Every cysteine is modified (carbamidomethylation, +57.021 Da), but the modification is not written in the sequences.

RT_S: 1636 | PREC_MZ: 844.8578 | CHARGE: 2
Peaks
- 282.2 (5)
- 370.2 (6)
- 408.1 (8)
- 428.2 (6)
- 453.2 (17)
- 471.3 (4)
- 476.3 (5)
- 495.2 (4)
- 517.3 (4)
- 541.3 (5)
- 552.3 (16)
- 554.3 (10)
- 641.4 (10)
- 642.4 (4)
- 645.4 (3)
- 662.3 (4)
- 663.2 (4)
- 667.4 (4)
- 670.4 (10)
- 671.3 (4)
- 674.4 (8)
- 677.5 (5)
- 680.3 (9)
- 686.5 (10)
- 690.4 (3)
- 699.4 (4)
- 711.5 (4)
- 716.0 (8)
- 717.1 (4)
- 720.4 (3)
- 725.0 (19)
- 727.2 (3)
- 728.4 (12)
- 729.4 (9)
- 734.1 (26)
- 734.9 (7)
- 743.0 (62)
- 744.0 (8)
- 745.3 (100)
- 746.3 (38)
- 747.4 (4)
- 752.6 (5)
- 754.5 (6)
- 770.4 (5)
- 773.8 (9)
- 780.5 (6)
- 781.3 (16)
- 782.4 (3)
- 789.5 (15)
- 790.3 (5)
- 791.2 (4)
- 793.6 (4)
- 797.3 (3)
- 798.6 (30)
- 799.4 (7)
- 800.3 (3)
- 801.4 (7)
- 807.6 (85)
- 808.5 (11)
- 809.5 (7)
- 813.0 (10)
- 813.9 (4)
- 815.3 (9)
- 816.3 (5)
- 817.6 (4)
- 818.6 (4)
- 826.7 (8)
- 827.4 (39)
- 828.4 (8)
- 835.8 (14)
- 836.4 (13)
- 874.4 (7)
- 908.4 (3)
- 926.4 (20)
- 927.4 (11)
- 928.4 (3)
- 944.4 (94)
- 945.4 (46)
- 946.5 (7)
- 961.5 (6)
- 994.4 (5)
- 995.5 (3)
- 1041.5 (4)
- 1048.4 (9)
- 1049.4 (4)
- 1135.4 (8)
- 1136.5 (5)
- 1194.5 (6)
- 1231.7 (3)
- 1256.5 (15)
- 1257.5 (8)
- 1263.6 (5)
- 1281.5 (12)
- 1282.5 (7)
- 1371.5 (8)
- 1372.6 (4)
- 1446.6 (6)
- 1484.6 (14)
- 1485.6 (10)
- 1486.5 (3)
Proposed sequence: GHMDLSSSEPSQDIEG
Probability correct: 99%
Formula: C67H105N19O30S | Precursor mass error: +0.9 ppm | Intensity explained: 54% | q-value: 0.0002 | Observed mass: 1687.701 Da | Termini: one end was not made by the enzyme
Peak annotations:
554.3 → b5
641.4 → b6
642.4 → b6 13C
686.5 → b13²⁺
728.4 → b7
743.0 → b14²⁺
745.3 → y7
746.3 → y7 13C
797.3 → b8-H2O
807.6 → b15²⁺ or y15-H2O²⁺
815.3 → b8
835.8 → precursor-H2O²⁺
874.4 → y8
926.4 → b9-H2O
927.4 → b9-H2O 13C
944.4 → b9
945.4 → b9 13C
961.5 → y9
1041.5 → b10
1048.4 → y10
1049.4 → y10 13C
1135.4 → y11
1136.5 → y11 13C
1256.5 → b12
1257.5 → b12 13C
1371.5 → b13
1372.6 → b13 13C
1484.6 → b14
1485.6 → b14 13C

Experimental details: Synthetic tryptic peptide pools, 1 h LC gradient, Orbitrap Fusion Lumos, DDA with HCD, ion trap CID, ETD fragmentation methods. Conditions of this sample: run type: standard; material: synthetic tryptic peptide pool. Fragmented by CID. Fragments were measured at unit resolution, so match them within 0.5 m/z. The sample consists of synthetic peptides.